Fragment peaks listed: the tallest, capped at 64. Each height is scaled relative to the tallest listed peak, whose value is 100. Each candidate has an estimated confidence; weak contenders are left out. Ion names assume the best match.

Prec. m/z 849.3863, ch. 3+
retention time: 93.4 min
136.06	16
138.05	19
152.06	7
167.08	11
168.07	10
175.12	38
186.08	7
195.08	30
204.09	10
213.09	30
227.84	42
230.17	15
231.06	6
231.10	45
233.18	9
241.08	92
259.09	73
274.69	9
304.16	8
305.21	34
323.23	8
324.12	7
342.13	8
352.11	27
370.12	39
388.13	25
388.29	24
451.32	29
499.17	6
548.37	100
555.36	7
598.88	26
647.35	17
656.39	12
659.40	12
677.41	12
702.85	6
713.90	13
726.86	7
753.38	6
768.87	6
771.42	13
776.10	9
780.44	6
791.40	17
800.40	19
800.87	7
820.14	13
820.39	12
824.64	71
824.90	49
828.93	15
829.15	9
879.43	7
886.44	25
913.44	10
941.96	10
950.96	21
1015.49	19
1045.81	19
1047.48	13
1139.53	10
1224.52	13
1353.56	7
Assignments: y1 451.32, y2 548.37, y2^2 274.69, y3 677.41, y4^2 555.36, y5^2 598.88, y6^2 656.39, y7^2 713.90, y8^2 771.42, y9^2 828.93, y10^2 886.44, y11^2 950.96, y12^2 1015.49, b2 259.09, b3 388.13, y3-18 659.40, y11-18^2 941.96, b2-18 241.08, b3-18 370.12, b4-18 499.17, a2 231.10, internal DD 231.06, tag ion 305.21
Sequence: EEEEEEDDDDDSK[+304.2071]EPK[+304.2071] (prob. 0.99)
Modified residues: a TMTpro tag on K13 and a TMTpro tag on K16 | Elemental formula: C91[13C]14H162N20[15N]4O48 | Backbone bonds with an ion: 14 of 15 | Taxon: Homo sapiens | Order not shown by the fragments: none

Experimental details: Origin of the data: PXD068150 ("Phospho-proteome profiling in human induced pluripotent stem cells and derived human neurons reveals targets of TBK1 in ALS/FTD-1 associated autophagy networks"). Organism of origin: Homo sapiens. Conditions of this sample: method: TMTpro 18-plex, Orbitrap HCD MS2. Protease: trypsin. Fragmentation type: HCD.